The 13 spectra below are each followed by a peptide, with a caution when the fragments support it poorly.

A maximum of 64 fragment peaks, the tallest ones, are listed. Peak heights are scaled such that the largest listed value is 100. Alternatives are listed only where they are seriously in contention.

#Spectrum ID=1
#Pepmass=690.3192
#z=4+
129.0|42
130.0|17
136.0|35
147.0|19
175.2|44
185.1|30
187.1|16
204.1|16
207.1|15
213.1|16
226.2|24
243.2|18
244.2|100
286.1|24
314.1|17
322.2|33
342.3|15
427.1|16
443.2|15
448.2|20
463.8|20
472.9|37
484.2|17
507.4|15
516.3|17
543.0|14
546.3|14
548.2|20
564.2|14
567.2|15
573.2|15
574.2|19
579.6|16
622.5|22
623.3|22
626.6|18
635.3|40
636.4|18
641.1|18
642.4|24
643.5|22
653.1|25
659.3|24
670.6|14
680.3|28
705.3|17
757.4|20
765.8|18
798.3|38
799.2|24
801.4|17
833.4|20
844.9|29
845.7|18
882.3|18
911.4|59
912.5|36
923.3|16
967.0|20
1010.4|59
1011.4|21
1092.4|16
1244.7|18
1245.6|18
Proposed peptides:
- KNVTESPS(+79.97)FSAGDNPHVLYSPEFR: 55%
- KNVTES(+79.97)PSFSAGDNPHVLYSPEFR: 35%
- KNVTESPSFS(+79.97)AGDNPHVLYSPEFR: 10%
The peaks do not settle the modification site.
Protein match: Myelin-associated glycoprotein (Mag, P07722)
Peaks accounted for (first sequence): 136.0: immonium Y, 175.2: y1, 226.2: y3^2 or b2-17, 243.2: b2, 322.2: y2, 342.3: b3, 443.2: b4, 548.2: y4, 635.3: y5, 636.4: y5 M+1, 659.3: b6, 765.8: y13^2, 798.3: y6, 799.2: y6 M+1, 801.4: y14^2, 844.9: y15^2, 911.4: y7, 912.5: y7 M+1, 923.3: b8, 1010.4: y8, 1011.4: y8 M+1, 1244.7: y10

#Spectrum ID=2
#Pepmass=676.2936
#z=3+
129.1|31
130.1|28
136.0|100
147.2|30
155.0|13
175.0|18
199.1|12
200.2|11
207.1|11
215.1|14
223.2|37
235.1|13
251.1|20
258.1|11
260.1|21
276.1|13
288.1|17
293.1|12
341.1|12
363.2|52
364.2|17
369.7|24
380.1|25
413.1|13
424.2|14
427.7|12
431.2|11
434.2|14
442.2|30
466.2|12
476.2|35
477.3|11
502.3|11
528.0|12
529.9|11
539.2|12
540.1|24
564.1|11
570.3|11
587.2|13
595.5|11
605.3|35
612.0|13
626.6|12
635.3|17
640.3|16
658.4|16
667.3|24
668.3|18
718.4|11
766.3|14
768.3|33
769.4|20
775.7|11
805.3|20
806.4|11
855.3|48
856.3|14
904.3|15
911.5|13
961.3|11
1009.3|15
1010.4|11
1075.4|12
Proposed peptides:
- TTRT(+79.97)PEEGGYSYEISEK: 50%
- TT(+79.97)RTPEEGGYSYEISEK: 30%
- T(+79.97)TRTPEEGGYSYEISEK: 15%
The peaks do not settle the modification site.
Protein match: Microtubule-associated protein 1B (Map1b, P15205)
Peaks accounted for (first sequence): 129.1: y1-18, 136.0: immonium Y, 147.2: y1, 175.0: a2, 258.1: y2-18, 276.1: y2, 341.1: b3-18, 363.2: y3, 364.2: y3 M+1, 427.7: b8-98^2, 442.2: b4-98, 476.2: y4, 477.3: y4 M+1, 539.2: b5-98, 540.1: b4, 605.3: y5, 766.3: b6, 768.3: y6, 769.4: y6 M+1, 855.3: y7, 856.3: y7 M+1, 1009.3: b9, 1010.4: b9 M+1, 1075.4: y9

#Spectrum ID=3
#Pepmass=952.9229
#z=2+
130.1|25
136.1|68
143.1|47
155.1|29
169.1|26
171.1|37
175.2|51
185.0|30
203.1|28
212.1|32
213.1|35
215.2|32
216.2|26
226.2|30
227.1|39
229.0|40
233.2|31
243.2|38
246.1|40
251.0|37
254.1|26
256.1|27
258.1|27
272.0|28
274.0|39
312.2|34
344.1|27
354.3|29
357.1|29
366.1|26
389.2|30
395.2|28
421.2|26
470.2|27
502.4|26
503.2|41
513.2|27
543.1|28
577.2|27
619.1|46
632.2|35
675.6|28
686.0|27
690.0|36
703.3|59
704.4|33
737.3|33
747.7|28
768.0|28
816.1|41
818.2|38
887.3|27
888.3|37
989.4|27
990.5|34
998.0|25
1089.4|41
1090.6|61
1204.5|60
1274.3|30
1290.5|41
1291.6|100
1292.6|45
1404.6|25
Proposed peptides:
- AVCM(+15.99)LS(+79.97)NTTAIAEAWAR with an M+1 precursor: 65%
- AVCM(+15.99)LS(+79.97)N(+0.98)TTAIAEAWAR: 20%
- AVCM(+15.99)LSNTT(+79.97)AIAEAWAR with an M+1 precursor: 10%
- AVCM(+15.99)LSNT(+79.97)TAIAEAWAR with an M+1 precursor: 5%
Peaks accounted for (first sequence): 143.1: a2, 171.1: b2, 175.2: y1, 246.1: y2 or a3, 256.1: b3-18, 274.0: b3, 421.2: b4, 503.2: y4, 632.2: y5, 686.0: y12^2, 703.3: y6, 704.4: y6 M+1, 816.1: y14^2, 887.3: y8, 990.5: b10-98, 1089.4: y10

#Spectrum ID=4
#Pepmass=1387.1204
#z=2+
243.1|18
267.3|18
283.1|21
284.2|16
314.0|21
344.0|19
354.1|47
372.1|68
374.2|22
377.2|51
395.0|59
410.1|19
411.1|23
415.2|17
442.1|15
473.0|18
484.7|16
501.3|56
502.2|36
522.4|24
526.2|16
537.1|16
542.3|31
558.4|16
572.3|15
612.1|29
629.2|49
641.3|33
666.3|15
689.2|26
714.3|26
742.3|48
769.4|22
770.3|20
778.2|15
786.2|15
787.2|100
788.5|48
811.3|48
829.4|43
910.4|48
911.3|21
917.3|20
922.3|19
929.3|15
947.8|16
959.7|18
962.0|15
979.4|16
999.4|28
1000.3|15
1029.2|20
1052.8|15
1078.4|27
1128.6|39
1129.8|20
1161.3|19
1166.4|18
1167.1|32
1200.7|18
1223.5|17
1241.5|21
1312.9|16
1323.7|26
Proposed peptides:
- AYHEQLSVAEIT(+79.97)NACFEPANQMVK: 99%
Elemental formula: C117H182N31O41PS2; Bond coverage: 11 of 23
Peaks accounted for: 344.0: a3, 354.1: b3-18, 372.1: b3, 377.2: y3, 501.3: b4, 612.1: b5-17, 629.2: b5, 714.3: a6, 742.3: b6, 769.4: y7-18, 787.2: y7, 811.3: b7-18, 829.4: b7, 910.4: b8-18, 999.4: b9, 1000.3: b9 M+1, 1128.6: b10, 1166.4: y10, 1223.5: b11-18, 1241.5: b11

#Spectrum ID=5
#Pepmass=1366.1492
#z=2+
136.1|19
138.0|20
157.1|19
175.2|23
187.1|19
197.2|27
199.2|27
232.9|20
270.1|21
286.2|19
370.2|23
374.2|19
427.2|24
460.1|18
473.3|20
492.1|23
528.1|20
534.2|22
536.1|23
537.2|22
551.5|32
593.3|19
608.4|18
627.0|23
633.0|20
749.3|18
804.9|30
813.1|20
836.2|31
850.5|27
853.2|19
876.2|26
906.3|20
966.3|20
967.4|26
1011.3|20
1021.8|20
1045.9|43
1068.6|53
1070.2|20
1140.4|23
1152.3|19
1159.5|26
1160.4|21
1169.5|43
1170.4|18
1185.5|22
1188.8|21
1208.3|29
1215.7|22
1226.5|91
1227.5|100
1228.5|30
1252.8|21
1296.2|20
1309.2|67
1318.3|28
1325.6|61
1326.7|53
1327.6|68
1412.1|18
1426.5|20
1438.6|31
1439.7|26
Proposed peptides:
- LTT(+79.97)PTYGDLNHLVSATMSGVTTCLR: 35%
- LT(+79.97)TPTYGDLNHLVSATMSGVTTCLR: 25%
- LTTPT(+79.97)YGDLNHLVSATMSGVTTCLR: 20%
- LTTPTY(+79.97)GDLNHLVSATMSGVTTCLR: 5%
The peaks do not settle the modification site.
Peaks accounted for (first sequence): 136.1: immonium Y, 157.1: y1-18, 175.2: y1, 187.1: a2, 197.2: b2-18, 270.1: y2-18, 374.2: y3-17, 492.1: y4, 593.3: y5, 749.3: y7, 836.2: y8, 967.4: y9, 1068.6: y10, 1226.5: y12, 1325.6: y13, 1326.7: y13 M+1, 1438.6: y14, 1439.7: y14 M+1

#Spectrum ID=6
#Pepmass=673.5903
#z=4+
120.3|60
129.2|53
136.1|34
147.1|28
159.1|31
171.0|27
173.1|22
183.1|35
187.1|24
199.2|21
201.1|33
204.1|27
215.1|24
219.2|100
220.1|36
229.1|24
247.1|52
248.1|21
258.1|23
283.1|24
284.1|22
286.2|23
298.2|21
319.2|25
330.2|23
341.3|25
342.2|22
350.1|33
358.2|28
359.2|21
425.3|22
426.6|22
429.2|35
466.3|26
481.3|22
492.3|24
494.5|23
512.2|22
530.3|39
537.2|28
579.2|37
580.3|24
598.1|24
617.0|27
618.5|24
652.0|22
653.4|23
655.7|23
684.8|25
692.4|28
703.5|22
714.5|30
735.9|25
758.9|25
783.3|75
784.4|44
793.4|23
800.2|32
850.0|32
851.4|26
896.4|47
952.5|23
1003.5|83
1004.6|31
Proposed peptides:
- VIHDNFGIVEGLM(+15.99)TTVHAITAT(+79.97)QK: 98%
Elemental formula: C115H188N31O39PS; Bond coverage: 5 of 23; Protein match: Glyceraldehyde-3-phosphate dehydrogenase (Gapdh, P04797)
Peaks accounted for: 120.3: immonium F, 147.1: y1, 215.1: y4-98^2, 258.1: y2-17, 350.1: b3, 358.2: y3-98, 429.2: y4-98, 530.3: y5-98, 579.2: b5, 714.5: y7-98, 783.3: b7, 851.4: y8-98, 896.4: b8

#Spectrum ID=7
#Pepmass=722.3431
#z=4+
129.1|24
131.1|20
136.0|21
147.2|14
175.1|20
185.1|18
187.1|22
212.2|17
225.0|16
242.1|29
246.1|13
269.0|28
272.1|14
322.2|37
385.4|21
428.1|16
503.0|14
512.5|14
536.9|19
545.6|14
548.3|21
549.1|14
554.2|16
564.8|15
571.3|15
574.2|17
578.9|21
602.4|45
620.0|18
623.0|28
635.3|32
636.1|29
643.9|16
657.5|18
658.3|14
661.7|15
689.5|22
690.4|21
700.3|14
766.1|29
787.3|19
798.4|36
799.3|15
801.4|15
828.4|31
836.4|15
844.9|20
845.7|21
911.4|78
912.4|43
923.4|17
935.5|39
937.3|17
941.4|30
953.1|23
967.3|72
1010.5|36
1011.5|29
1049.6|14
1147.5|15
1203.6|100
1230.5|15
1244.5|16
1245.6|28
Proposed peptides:
- KKNVTES(+79.97)PSFSAGDNPHVLYSPEFR: 60%
- KKNVTESPS(+79.97)FSAGDNPHVLYSPEFR: 25%
- KKNVTESPSFS(+79.97)AGDNPHVLYSPEFR: 10%
The peaks do not settle the modification site.
Protein match: Myelin-associated glycoprotein (Mag, P07722)
Peaks accounted for (first sequence): 129.1: b2^2, 136.0: immonium Y, 175.1: y1, 322.2: y2, 385.4: b7-98^2, 548.3: y4, 571.3: b5, 623.0: y10^2, 635.3: y5, 700.3: b6, 766.1: y13^2, 798.4: y6, 799.3: y6 M+1, 801.4: y14^2, 844.9: y15^2, 911.4: y7, 912.4: y7 M+1, 953.1: y17-18^2, 1010.5: y8, 1011.5: y8 M+1, 1147.5: y9, 1244.5: y10

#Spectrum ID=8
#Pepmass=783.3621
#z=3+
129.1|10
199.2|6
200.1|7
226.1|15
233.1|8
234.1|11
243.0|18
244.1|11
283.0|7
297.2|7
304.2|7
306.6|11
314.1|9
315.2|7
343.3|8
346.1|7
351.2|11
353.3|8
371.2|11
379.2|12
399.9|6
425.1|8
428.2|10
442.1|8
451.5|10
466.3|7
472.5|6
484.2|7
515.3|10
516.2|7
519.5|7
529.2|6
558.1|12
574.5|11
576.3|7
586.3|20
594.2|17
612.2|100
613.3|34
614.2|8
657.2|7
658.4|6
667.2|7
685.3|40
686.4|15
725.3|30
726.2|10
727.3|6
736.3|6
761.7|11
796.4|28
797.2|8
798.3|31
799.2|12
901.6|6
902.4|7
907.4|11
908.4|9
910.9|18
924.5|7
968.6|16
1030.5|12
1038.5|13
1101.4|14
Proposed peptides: unassigned

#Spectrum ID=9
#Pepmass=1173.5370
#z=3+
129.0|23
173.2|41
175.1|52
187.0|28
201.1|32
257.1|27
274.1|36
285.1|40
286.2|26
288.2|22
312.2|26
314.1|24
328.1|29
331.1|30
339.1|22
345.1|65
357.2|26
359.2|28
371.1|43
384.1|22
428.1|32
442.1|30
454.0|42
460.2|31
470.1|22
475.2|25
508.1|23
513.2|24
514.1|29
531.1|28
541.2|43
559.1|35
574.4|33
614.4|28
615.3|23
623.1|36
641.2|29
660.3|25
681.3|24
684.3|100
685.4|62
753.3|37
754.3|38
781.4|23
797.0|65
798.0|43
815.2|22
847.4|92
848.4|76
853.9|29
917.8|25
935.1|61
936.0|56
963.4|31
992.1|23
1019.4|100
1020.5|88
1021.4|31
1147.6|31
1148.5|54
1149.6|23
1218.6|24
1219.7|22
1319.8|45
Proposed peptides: none found

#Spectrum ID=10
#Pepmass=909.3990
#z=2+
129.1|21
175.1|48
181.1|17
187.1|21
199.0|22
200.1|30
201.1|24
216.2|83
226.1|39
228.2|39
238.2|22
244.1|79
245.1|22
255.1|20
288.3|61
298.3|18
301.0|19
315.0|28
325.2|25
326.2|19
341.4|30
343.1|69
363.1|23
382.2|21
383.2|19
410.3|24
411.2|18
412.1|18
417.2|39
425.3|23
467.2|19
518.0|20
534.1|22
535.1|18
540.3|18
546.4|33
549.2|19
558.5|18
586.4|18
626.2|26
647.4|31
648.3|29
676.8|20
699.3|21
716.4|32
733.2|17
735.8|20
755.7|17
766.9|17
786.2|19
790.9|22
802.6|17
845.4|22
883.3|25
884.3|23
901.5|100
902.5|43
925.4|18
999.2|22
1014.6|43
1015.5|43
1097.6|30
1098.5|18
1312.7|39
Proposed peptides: no reliable match

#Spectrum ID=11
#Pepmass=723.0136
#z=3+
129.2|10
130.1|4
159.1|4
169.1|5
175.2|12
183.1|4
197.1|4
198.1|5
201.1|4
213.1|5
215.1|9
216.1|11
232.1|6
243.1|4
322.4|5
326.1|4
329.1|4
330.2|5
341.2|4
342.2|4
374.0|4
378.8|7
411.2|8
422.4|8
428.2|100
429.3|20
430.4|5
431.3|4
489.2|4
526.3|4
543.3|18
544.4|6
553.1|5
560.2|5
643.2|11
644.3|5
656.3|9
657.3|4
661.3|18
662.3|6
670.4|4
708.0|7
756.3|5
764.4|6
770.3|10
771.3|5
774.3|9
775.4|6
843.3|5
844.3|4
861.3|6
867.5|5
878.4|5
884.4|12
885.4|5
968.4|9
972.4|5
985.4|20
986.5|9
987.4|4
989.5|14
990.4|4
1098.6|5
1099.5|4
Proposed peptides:
- KACADATLSQIT(+79.97)NNIDPVGR: 80%
- KACADATLS(+79.97)QITNNIDPVGR: 20%
The peaks do not settle the modification site.
Protein match: Guanine nucleotide-binding protein G(I)/G(S)/G(T) subunit beta-1 (Gnb1, P54311)
Peaks accounted for (first sequence): 175.2: y1, 183.1: b2-17, 215.1: y2-17 or y4^2, 232.1: y2, 428.2: y4, 429.3: y4 M+1, 489.2: b5, 543.3: y5, 544.4: y5 M+1, 560.2: b6, 643.2: b7-18, 656.3: y6, 657.3: y6 M+1, 661.3: b7, 662.3: b7 M+1, 770.3: y7, 771.3: y7 M+1, 774.3: b8, 884.4: y8, 885.4: y8 M+1, 968.4: b18^2, 972.4: b10-17, 989.5: b10, 990.4: b10 M+1

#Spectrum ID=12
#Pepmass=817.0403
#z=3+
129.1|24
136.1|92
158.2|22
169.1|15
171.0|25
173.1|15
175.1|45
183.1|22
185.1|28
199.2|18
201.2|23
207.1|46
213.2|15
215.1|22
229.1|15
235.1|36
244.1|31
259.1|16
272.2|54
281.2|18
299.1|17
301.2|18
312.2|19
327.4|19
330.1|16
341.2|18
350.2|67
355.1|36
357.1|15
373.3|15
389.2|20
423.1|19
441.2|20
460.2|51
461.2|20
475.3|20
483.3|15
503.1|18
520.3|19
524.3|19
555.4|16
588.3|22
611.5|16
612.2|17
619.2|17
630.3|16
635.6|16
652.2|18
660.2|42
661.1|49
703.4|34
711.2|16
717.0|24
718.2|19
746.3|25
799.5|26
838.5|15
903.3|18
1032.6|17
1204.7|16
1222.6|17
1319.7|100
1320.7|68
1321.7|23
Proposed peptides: not identified

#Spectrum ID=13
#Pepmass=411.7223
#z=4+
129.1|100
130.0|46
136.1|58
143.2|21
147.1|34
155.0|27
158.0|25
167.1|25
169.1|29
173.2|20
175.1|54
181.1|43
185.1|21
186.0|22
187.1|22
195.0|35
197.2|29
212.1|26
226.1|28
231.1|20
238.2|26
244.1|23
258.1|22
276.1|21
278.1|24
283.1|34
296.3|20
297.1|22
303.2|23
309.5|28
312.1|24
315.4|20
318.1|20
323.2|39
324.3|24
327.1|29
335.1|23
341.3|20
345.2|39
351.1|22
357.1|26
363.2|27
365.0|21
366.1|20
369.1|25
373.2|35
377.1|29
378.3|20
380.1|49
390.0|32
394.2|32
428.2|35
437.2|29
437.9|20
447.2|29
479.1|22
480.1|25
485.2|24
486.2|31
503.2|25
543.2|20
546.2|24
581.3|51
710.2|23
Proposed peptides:
- KGPPVPPPPKHT(+79.97)PSK: 50%
- KGPPVPPPPKHTPS(+79.97)K: 45%
The peaks do not settle the modification site.
Protein match: Myc box-dependent-interacting protein 1 (Bin1, O08839)
Peaks accounted for (first sequence): 129.1: y1-18, 147.1: y1, 158.0: a2, 186.0: b2, 283.1: b3, 380.1: b4, 437.9: y7^2, 479.1: b5, 486.2: y8^2

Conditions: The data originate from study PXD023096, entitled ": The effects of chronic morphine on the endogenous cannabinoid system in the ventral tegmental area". Species: Rattus norvegicus. MS used: Orbitrap Fusion Lumos. Expect fragment mass errors of up to 0.5 m/z.